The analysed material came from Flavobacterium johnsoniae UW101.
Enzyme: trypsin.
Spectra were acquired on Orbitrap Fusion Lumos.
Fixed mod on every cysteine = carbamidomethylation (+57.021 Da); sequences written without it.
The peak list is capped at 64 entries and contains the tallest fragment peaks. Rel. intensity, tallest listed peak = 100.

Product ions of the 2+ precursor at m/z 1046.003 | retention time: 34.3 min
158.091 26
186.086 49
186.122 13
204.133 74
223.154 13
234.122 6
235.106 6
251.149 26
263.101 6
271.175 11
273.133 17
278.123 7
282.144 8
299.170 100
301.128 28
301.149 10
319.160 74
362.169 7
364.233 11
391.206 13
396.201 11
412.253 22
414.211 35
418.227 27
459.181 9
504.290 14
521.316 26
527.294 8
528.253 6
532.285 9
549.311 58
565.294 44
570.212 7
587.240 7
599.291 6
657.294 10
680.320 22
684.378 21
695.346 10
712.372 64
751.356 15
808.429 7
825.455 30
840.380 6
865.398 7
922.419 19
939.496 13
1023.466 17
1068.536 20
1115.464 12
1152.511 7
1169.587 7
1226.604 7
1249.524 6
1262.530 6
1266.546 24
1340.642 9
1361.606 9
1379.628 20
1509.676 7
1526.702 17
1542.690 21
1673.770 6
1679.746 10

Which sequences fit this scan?
NAILHYINETGNADFVDGK
Chance of being right: 99%
Other candidates: nothing close

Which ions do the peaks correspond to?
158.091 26 a2
186.086 49 b2
186.122 13 y2-H2O
204.133 74 y2
223.154 13 int(LH-CO)
234.122 6 n/a
235.106 6 int(DF-CO)
251.149 26 int(LH)
263.101 6 int(DF)
271.175 11 a3
273.133 17 int(HY-CO)
278.123 7 n/a
282.144 8 b3-NH3
299.170 100 b3
301.128 28 int(HY)
301.149 10 y3-H2O
319.160 74 y3
362.169 7 int(DFV)
364.233 11 int(ILH)
391.206 13 n/a
396.201 11 n/a
412.253 22 b4
414.211 35 int(LHY)
418.227 27 y4
459.181 9 n/a
504.290 14 n/a
521.316 26 a5
527.294 8 int(ILHY)
528.253 6 int(HYIN)
532.285 9 b5-NH3
549.311 58 b5
565.294 44 y5
570.212 7 n/a
587.240 7 n/a
599.291 6 n/a
657.294 10 n/a
680.320 22 y6
684.378 21 a6
695.346 10 b6-NH3
712.372 64 b6
751.356 15 y7
808.429 7 b7-NH3
825.455 30 b7
840.380 6 y15++
865.398 7 y8
922.419 19 y9
939.496 13 b8
1023.466 17 y10
1068.536 20 b9
1115.464 12 n/a
1152.511 7 y11
1169.587 7 b10
1226.604 7 b11
1249.524 6 y12-NH3
1262.530 6 n/a
1266.546 24 y12
1340.642 9 b12
1361.606 9 n/a
1379.628 20 y13
1509.676 7 b14-NH3
1526.702 17 b14
1542.690 21 y14
1673.770 6 b15
1679.746 10 y15

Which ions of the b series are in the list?
b2, b3, b4, b5, b6, b7, b8, b9, b10, b11, b12, b14 and b15.

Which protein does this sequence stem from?
GH3 auxin-responsive promoter (Fjoh_1025, A5FL67), residues 125 to 143.

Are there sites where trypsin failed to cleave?
No site was missed.